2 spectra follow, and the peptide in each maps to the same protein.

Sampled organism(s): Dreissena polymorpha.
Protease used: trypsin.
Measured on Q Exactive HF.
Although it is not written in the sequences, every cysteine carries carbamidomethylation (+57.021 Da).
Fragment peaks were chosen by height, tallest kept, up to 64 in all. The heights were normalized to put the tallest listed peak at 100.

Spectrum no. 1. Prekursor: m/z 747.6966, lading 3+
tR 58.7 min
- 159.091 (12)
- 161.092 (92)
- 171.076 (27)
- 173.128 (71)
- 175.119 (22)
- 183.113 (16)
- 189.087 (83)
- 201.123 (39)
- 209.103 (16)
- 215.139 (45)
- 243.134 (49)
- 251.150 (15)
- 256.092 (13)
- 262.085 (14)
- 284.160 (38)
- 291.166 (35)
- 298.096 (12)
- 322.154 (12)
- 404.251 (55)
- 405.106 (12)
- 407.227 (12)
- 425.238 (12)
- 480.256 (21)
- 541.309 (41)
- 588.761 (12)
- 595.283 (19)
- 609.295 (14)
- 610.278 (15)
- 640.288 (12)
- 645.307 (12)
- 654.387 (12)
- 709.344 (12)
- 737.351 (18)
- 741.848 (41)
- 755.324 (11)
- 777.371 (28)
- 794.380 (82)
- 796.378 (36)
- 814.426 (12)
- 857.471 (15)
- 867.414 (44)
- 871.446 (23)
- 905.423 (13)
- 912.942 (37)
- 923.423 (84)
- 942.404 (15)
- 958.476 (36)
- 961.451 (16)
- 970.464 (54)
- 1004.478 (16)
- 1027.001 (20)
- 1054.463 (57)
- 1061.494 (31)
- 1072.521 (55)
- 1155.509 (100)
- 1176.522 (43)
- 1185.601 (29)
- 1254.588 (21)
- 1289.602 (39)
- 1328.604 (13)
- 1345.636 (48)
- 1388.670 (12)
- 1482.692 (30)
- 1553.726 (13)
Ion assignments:
291.166	y3
404.251	y4
541.309	y5
654.387	y6
814.426	y7
871.446	y8
958.476	y9
1072.521	y10
1185.601	y11
1345.636	y12
1482.692	y13
741.848	y13(2+)
1553.726	y14
777.371	y14(2+)
912.942	y17(2+)
970.464	y18(2+)
1027.001	y19(2+)
189.087	b2
1004.478	b19(2+)
1328.604	y12-NH3
961.451	y18-H2O(2+)
171.076	b2-H2O
284.160	b3-H2O
161.092	a2
173.128	internal SL-CO
183.113	internal SL-H2O
201.123	internal SL
209.103	internal AH
215.139	internal TL
251.150	internal LH
298.096	internal HC
Hits:
* TSLN(deam)GTLAHCINSGCLHLGSK (99%)

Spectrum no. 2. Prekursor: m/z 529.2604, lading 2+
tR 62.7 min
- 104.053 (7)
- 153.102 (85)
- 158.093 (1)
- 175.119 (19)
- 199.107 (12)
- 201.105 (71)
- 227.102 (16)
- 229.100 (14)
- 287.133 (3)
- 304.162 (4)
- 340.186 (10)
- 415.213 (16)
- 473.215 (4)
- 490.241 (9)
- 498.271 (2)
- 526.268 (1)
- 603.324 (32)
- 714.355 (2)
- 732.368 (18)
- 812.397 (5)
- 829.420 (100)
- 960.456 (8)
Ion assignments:
175.119	y1
304.162	y2
490.241	y3
603.324	y4
732.368	y5
829.420	y6
415.213	y6(2+)
960.456	y7
229.100	b2
158.093	y1-NH3
287.133	y2-NH3
473.215	y3-NH3
714.355	y5-H2O
812.397	y6-NH3
201.105	a2
199.107	internal PE-CO
227.102	internal PE
340.186	internal PEL
526.268	internal PELW
104.053	Imm-M
Hits:
* PMPELWER (99%)

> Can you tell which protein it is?
Arginine kinase (DPMN_045310, A0A9D4I1A3).

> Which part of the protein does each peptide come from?
PMPELWER (415-422), TSLNGTLAHCINSGCLHLGSK (449-469).

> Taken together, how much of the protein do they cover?
The protein has 765 residues and they cover 29 of them (4%).